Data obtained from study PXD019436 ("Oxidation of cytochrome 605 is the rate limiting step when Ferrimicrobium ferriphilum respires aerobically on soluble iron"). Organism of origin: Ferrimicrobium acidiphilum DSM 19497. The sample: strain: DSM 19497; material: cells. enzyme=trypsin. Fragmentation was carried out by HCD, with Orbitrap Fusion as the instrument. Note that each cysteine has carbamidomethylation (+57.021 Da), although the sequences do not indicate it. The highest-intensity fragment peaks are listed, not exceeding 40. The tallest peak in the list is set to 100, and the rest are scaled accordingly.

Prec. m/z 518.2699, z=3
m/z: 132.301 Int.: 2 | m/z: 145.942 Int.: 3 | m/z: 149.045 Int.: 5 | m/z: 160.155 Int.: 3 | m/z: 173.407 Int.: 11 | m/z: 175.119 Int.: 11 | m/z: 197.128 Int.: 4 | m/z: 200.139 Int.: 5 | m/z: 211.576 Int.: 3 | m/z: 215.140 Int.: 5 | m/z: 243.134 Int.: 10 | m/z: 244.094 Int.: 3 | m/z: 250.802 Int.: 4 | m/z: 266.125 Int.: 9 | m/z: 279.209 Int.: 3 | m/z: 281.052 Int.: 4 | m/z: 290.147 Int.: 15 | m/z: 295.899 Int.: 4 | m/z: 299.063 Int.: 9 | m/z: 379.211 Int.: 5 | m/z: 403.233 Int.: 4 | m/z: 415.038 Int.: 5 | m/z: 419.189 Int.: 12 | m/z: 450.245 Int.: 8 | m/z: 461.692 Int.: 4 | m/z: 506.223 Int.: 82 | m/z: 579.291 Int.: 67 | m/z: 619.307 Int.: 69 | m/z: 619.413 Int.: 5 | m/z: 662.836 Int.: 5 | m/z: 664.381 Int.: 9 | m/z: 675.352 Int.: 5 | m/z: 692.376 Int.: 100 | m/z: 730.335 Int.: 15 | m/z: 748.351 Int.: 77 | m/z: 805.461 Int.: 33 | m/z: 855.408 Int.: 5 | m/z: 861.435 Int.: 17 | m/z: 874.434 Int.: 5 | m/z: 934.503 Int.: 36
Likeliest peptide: HQLAEILEISEDR
How sure: 0.99
PTMs: none
Chemical formula: C66H109N19O24
Matched intensity: 86%
Source protein: Acyl carrier protein (acpP1, A0A0D8FWQ1)
Protein positions: 16-28
Organism: Ferrimicrobium acidiphilum
Precursor neutral mass: 1551.788 Da
Marked peaks: 692.376 = b6 | 506.223 = y4 | 748.351 = y6 | 619.307 = y5 | 579.291 = b5 | 934.503 = b8 | 805.461 = b7 | 861.435 = y7 | 730.335 = y6-H2O | 290.147 = y2 | 419.189 = y3 | 175.119 = y1 | 243.134 = internal-EI | 266.125 = b2 | 664.381 = a6 | 450.245 = b4 | 215.140 = internal-EI-CO | 675.352 = b6-NH3 | 379.211 = b3 | 403.233 = b7^2